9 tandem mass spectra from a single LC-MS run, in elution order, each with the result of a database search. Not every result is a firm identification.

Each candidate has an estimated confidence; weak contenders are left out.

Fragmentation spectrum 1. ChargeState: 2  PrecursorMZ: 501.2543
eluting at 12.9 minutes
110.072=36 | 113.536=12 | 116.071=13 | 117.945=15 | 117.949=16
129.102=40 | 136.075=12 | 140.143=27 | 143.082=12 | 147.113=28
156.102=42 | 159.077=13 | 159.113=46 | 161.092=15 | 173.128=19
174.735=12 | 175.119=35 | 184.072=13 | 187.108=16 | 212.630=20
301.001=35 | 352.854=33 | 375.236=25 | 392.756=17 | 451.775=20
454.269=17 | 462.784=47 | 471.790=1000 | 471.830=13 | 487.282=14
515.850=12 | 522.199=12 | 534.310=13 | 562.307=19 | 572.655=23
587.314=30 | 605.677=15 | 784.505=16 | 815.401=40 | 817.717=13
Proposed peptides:
1. SVNNPDK(lac)R - 0.40
Precursor neutral mass: 1000.494 Da
Peak assignments: 159.113 -> a2 | 815.401 -> y6 | 175.119 -> y1 | 587.314 -> y4 | 375.236 -> y2 | 187.108 -> b2

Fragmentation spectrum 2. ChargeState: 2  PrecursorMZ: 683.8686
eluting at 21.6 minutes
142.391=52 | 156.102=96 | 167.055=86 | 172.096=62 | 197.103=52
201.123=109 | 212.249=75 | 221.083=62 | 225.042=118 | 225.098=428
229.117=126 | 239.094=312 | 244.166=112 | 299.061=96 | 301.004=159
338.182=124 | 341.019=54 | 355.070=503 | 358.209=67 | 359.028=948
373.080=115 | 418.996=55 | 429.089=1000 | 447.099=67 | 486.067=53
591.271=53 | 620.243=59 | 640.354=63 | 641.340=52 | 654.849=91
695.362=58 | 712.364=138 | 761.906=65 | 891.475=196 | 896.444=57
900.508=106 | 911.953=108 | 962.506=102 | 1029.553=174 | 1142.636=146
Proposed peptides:
1. SHLEGK(lac)TAINPK - 0.85
Monoisotopic mass: 1365.7252 Da | Matched intensity: 21% | Precursor neutral mass: 1365.723 Da | Order not fixed by the main ion series: G5-A8, P11-K12
Peak assignments: 225.098 -> b2 | 1029.553 -> y9 | 1142.636 -> y10 | 338.182 -> b3 | 244.166 -> y2 | 900.508 -> y8 | 358.209 -> y3 | 640.354 -> y11++ | 896.444 -> b8 | 197.103 -> a2

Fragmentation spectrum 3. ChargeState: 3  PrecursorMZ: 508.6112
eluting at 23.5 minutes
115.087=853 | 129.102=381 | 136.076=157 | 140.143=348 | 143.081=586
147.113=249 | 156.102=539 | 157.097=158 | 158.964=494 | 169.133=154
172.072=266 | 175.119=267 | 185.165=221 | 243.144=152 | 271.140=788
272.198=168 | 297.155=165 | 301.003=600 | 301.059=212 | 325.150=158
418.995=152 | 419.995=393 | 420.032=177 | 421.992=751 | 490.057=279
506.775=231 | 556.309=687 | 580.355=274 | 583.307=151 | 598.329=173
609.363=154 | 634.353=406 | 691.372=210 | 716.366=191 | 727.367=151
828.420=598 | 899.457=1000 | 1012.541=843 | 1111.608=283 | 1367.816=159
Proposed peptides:
1. AANGVVLATENK(lac)HK - 0.85
Monoisotopic mass: 1522.8104 Da | Matched intensity: 55% | Precursor neutral mass: 1522.812 Da | Order not fixed by the main ion series: G4-V5, N11-H13
Peak assignments: 899.457 -> y7 | 115.087 -> a2 | 1012.541 -> y8 | 271.140 -> internal-NGV | 556.309 -> y9++ | 828.420 -> y6 | 143.081 -> b2 | 634.353 -> y11++ | 129.102 -> y1-H2O | 1111.608 -> y9 | 172.072 -> internal-NG | 147.113 -> y1 | 506.775 -> y8++ | 691.372 -> y12++ | 598.329 -> y4 | 157.097 -> internal-GV | 727.367 -> y5

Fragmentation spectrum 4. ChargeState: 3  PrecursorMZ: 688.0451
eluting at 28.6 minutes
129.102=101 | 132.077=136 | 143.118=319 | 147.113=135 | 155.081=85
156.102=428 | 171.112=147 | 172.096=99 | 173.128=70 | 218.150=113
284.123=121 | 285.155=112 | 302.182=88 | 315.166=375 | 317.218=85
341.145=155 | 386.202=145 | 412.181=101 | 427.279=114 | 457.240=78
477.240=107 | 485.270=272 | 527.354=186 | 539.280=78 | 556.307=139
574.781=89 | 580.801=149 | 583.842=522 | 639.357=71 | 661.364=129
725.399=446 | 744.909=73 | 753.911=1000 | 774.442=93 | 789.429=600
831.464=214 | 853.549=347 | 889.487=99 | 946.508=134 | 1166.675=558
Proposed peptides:
1. AVNK(lac)AGPGEPSEPTKPIVAK - 0.90
Monoisotopic mass: 2061.1106 Da | Matched intensity: 79% | Precursor neutral mass: 2061.113 Da | Order not fixed by the main ion series: A1-V2, P7-E9, P10-E12, P13-K15, P16-I17
Peak assignments: 753.911 -> y15++ | 789.429 -> y16++ | 1166.675 -> y11 | 583.842 -> y11++ | 725.399 -> y14++ | 315.166 -> internal-NK(lac) | 853.549 -> y8 | 143.118 -> a2 | 485.270 -> b4 | 527.354 -> y5 | 341.145 -> internal-GPGE | 171.112 -> b2 | 386.202 -> internal-NK(lac)A | 556.307 -> b5 | 147.113 -> y1 | 946.508 -> y18++ | 284.123 -> internal-PGE | 427.279 -> y8++ | 218.150 -> y2 | 285.155 -> b3 | 129.102 -> y1-H2O | 889.487 -> y17++ | 317.218 -> y3 | 155.081 -> internal-GP | 539.280 -> b5-NH3 | 744.909 -> y15-H2O++ | 639.357 -> y12-H2O++

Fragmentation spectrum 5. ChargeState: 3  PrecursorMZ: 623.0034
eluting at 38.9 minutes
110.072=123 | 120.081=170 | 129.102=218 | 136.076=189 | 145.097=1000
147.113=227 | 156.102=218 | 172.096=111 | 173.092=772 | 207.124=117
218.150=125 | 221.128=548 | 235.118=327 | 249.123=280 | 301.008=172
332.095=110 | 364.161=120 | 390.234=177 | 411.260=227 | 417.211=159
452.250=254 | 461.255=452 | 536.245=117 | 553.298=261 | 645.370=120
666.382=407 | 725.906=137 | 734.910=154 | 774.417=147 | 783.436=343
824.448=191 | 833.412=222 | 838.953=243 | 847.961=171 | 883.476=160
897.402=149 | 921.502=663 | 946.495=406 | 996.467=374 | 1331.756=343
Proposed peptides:
1. TAEPHPK(lac)LPGTIYTAAK - 0.90
Monoisotopic mass: 1865.9887 Da | Matched intensity: 79% | Precursor neutral mass: 1865.988 Da | Order not fixed by the main ion series: P6-K7, G10-T11
Peak assignments: 145.097 -> y3++ | 173.092 -> b2 | 921.502 -> y9 | 461.255 -> y9++ | 666.382 -> y6 | 946.495 -> b8 | 783.436 -> y14++ | 1331.756 -> y12 | 235.118 -> internal-PH | 553.298 -> y5 | 452.250 -> y9-H2O++ | 838.953 -> y15-H2O++ | 147.113 -> y1 | 411.260 -> internal-PK(lac)L | 833.412 -> b7 | 129.102 -> y1-H2O | 824.448 -> y8 | 136.076 -> imm(Y) | 390.234 -> y4 | 847.961 -> y15++ | 883.476 -> y16++ | 417.211 -> b7++ | 734.910 -> y13++ | 725.906 -> y13-H2O++ | 218.150 -> y2 | 110.072 -> imm(H) | 645.370 -> internal-PHPK(lac)L | 364.161 -> internal-EPH | 207.124 -> internal-PH-CO | 536.245 -> b5

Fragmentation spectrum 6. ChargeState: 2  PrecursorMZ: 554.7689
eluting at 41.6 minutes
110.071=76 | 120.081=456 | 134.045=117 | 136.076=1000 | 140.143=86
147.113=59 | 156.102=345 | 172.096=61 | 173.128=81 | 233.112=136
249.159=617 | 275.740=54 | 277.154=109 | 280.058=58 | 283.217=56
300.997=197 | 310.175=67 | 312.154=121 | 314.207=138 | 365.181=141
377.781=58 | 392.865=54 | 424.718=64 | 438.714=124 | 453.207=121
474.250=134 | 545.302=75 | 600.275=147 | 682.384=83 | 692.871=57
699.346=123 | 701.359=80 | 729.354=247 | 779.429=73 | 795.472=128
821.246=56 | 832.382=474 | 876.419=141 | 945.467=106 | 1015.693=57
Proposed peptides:
1. YLK(lac)DHFVD - 0.70
Precursor neutral mass: 1107.523 Da
Peak assignments: 136.076 -> imm(Y) | 249.159 -> a2 | 832.382 -> y6 | 120.081 -> imm(F) | 729.354 -> b5 | 600.275 -> internal-K(lac)DHF | 876.419 -> b6 | 365.181 -> b5++ | 314.207 -> internal-LK(lac) | 233.112 -> y2 | 438.714 -> b6++ | 453.207 -> internal-K(lac)DH | 134.045 -> y1 | 277.154 -> b2 | 945.467 -> y7 | 701.359 -> a5 | 110.071 -> imm(H)

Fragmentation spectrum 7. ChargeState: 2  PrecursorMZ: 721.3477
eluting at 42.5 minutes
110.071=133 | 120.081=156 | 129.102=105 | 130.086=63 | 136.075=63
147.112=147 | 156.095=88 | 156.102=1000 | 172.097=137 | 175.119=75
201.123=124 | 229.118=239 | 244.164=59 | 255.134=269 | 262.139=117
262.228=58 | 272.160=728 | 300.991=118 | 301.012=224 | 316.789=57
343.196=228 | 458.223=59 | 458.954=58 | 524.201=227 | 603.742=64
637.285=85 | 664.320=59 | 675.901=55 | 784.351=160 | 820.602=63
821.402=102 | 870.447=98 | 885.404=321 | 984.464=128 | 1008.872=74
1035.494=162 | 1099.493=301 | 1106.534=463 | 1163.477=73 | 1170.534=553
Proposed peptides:
1. AK(lac)ADVTFIM(ox)DDK - 0.90
Monoisotopic mass: 1440.6806 Da | Matched intensity: 62% | Precursor neutral mass: 1440.681 Da | Order not fixed by the main ion series: A1-K2, M9-D10
Peak assignments: 272.160 -> b2 | 1170.534 -> y10 | 1106.534 -> y10-CH4SO | 885.404 -> y7 | 1099.493 -> y9 | 255.134 -> b2-NH3 | 343.196 -> b3 | 524.201 -> y4 | 1035.494 -> y9-CH4SO | 784.351 -> y6 | 120.081 -> imm(F) | 147.112 -> y1 | 984.464 -> y8 | 201.123 -> internal-VT | 262.139 -> y2 | 129.102 -> y1-H2O | 821.402 -> y7-CH4SO | 637.285 -> y5 | 130.086 -> y1-NH3 | 458.223 -> b4 | 244.164 -> a2

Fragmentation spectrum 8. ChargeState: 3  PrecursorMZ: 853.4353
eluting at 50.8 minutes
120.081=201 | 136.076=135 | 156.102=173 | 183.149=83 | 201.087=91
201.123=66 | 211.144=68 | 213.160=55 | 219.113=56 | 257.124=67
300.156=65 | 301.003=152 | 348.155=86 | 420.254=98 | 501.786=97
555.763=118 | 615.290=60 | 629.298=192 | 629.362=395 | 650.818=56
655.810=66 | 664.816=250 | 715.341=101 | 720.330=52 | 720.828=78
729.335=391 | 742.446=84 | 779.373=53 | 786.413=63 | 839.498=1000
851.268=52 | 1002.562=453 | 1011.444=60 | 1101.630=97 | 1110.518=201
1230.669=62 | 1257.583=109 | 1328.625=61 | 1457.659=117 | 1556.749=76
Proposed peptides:
1. AGQAK(lac)SHSGDVFAEVYPLPANTVK - 0.30
Precursor neutral mass: 2557.284 Da
Peak assignments: 839.498 -> y8 | 1002.562 -> y9 | 629.362 -> y6 | 729.335 -> b14++ | 664.816 -> b13++ | 120.081 -> imm(F) | 1110.518 -> b11 | 629.298 -> b12++ | 136.076 -> imm(Y) | 555.763 -> b11++ | 1457.659 -> b14 | 1257.583 -> b12 | 420.254 -> y8++ | 1101.630 -> y10 | 501.786 -> y9++ | 201.087 -> internal-AE | 348.155 -> internal-FAE | 742.446 -> y7 | 183.149 -> internal-PL-CO | 720.828 -> b14-NH3++ | 1556.749 -> b15 | 211.144 -> internal-PL | 257.124 -> b3 | 201.123 -> internal-TV | 655.810 -> b13-H2O++ | 300.156 -> internal-AEV | 1230.669 -> y11 | 1328.625 -> b13 | 1011.444 -> b10 | 219.113 -> internal-FA | 720.330 -> b14-H2O++

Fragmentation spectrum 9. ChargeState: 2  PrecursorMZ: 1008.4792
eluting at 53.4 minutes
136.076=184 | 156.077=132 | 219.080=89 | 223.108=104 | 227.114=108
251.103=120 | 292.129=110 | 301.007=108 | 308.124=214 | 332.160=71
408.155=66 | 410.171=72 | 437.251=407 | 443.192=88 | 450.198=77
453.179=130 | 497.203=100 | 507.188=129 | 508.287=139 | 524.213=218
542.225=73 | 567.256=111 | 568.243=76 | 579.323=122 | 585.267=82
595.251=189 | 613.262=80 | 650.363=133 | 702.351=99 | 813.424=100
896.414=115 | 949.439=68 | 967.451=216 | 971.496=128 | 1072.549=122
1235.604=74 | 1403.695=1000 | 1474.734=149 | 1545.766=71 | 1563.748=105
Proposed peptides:
1. SYGYAAPAYTSAYAAAPLAH - 0.99
Monoisotopic mass: 2014.9425 Da | Matched intensity: 75% | Precursor neutral mass: 2014.944 Da | Order not fixed by the main ion series: S1-Y2, P7-A8, S11-A12, P17-L18
Peak assignments: 1403.695 -> y14 | 437.251 -> y4 | 524.213 -> b5-H2O | 308.124 -> b3 | 595.251 -> b6-H2O | 136.076 -> imm(Y) | 1474.734 -> y15 | 508.287 -> y5 | 650.363 -> y7 | 156.077 -> y1 | 453.179 -> b4-H2O | 971.496 -> y10 | 579.323 -> y6 | 1072.549 -> y11 | 251.103 -> b2 | 292.129 -> internal-GYA | 227.114 -> y2 | 223.108 -> a2 | 813.424 -> y8 | 702.351 -> y14++ | 585.267 -> a6 | 613.262 -> b6 | 1235.604 -> y12 | 542.225 -> b5 | 332.160 -> internal-PAY | 1545.766 -> y16

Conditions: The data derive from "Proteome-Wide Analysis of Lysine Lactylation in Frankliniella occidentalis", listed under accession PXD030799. The sample was sourced from Frankliniella sp. BIOUG14947-G11. Survey of lysine lactylation across the proteome of the western flower thrips, a vector of plant viruses. Whole thrips proteins were digested and lactylated peptides were enriched with an anti-lactyllysine antibody; there are no experimental groups. Whole thrips ground in liquid nitrogen, urea lysis, TCA precipitation, trypsin digestion, anti-L-lactyllysine antibody immunoaffinity enrichment; nanoLC reversed-phase C18, 60 min gradient, Orbitrap data-dependent MS/MS (HCD). Sample conditions: material: whole insect; extract: anti-lactyllysine immunoaffinity enrichment. Proteolytic enzyme: trypsin. Run on Q Exactive HF, fragmented with HCD.